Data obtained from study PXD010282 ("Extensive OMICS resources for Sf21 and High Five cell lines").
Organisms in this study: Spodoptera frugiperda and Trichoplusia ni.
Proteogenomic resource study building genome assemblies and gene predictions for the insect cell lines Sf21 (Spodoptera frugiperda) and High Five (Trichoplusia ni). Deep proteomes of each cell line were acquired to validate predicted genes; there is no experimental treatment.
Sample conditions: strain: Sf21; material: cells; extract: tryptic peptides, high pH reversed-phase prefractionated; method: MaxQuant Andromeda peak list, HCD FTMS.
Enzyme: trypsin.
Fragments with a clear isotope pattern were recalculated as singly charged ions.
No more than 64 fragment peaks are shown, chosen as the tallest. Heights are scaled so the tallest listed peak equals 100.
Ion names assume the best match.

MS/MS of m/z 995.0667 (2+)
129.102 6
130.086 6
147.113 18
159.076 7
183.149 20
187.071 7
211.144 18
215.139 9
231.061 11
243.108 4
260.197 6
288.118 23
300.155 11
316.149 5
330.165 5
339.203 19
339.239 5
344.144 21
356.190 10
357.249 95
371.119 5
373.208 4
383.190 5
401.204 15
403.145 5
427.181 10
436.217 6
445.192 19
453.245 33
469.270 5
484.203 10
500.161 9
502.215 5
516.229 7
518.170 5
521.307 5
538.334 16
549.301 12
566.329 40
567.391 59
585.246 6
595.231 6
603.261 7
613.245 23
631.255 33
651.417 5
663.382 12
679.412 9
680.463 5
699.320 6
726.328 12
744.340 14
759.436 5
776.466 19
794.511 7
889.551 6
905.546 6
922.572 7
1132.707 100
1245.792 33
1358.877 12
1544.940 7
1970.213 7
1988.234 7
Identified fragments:
147.113,y1+
260.197,y2+
357.249,y3+
567.391,y5+
680.463,y6+
794.511,y7+
922.572,y8+
1132.707,y10+
1245.792,y11+
1358.877,y12+
1544.940,y14+
231.061,b2+
344.144,b3+
445.192,b4+
502.215,b5+
631.255,b6+
744.340,b7+
129.102,y1-H2O+
130.086,y1-NH3+
339.239,y3-H2O+
905.546,y8-NH3+
427.181,b4-H2O+
484.203,b5-H2O+
613.245,b6-H2O+
726.328,b7-H2O+
316.149,a3+
603.261,a6+
159.076,TG internal
183.149,LP-CO internal
187.071,GE internal
211.144,LP internal
215.139,LT internal
243.108,QN internal
288.118,TGE internal
300.155,GEI internal
330.165,DLT internal
339.203,PIQ internal
356.190,IQN internal
401.204,LTGE internal
453.245,PIQN internal
566.329,PIQNI internal
663.382,PIQNIP internal
Potential peptides:
- DDLTGEILPIQNIPIPLK (99%)
Modified residues: none
Formula: C91H153N21O28
Calculated mass: 1988.1194 Da
Bond coverage: 14 of 17
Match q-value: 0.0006
Precursor neutral mass: 1988.119 Da